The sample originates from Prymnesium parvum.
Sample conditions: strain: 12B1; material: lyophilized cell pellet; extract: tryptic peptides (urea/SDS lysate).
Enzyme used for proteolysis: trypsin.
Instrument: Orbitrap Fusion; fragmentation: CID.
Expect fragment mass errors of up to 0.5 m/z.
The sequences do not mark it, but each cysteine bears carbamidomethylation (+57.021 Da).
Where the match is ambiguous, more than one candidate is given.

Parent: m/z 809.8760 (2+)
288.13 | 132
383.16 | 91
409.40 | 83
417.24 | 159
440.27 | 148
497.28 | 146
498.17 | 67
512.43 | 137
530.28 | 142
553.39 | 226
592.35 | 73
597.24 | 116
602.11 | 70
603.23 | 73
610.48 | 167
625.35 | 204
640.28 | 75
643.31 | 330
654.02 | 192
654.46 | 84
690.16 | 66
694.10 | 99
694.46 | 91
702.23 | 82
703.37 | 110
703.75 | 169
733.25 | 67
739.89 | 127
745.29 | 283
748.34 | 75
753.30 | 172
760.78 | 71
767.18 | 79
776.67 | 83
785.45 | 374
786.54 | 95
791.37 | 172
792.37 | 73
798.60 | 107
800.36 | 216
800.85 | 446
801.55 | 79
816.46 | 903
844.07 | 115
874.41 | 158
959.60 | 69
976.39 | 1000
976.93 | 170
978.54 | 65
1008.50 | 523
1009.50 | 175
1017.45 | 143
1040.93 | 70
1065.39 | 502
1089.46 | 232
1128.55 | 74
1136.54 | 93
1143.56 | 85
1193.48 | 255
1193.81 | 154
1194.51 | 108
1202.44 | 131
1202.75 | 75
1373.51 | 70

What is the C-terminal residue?
Arginine (R).

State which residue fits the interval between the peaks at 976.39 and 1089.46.
gap=113.07; residue=leucine or isoleucine (L/I); residue mass=113.08

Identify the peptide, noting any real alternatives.
- TWELLCPTENEAR - 99%

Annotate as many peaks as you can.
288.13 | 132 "b2"
383.16 | 91 "n/a"
409.40 | 83 "n/a"
417.24 | 159 "b3"
440.27 | 148 "n/a"
497.28 | 146 "n/a"
498.17 | 67 "n/a"
512.43 | 137 "n/a"
530.28 | 142 "b4"
553.39 | 226 "n/a"
592.35 | 73 "n/a"
597.24 | 116 "n/a"
602.11 | 70 "n/a"
603.23 | 73 "n/a"
610.48 | 167 "n/a"
625.35 | 204 "b5-H2O"
640.28 | 75 "n/a"
643.31 | 330 "b5"
654.02 | 192 "n/a"
654.46 | 84 "n/a"
690.16 | 66 "n/a"
694.10 | 99 "n/a"
694.46 | 91 "n/a"
702.23 | 82 "n/a"
703.37 | 110 "n/a"
703.75 | 169 "n/a"
733.25 | 67 "n/a"
739.89 | 127 "n/a"
745.29 | 283 "n/a"
748.34 | 75 "n/a"
753.30 | 172 "n/a"
760.78 | 71 "n/a"
767.18 | 79 "n/a"
776.67 | 83 "n/a"
785.45 | 374 "n/a"
786.54 | 95 "n/a"
791.37 | 172 "n/a"
792.37 | 73 "n/a"
798.60 | 107 "n/a"
800.36 | 216 "n/a"
800.85 | 446 "precursor-H2O(2+)"
801.55 | 79 "n/a"
816.46 | 903 "y7"
844.07 | 115 "n/a"
874.41 | 158 "n/a"
959.60 | 69 "n/a"
976.39 | 1000 "y8"
976.93 | 170 "n/a"
978.54 | 65 "n/a"
1008.50 | 523 "n/a"
1009.50 | 175 "n/a"
1017.45 | 143 "n/a"
1040.93 | 70 "n/a"
1065.39 | 502 "n/a"
1089.46 | 232 "y9"
1128.55 | 74 "n/a"
1136.54 | 93 "n/a"
1143.56 | 85 "n/a"
1193.48 | 255 "n/a"
1193.81 | 154 "n/a"
1194.51 | 108 "n/a"
1202.44 | 131 "y10"
1202.75 | 75 "n/a"
1373.51 | 70 "b11"

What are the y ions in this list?
y7, y8, y9 and y10.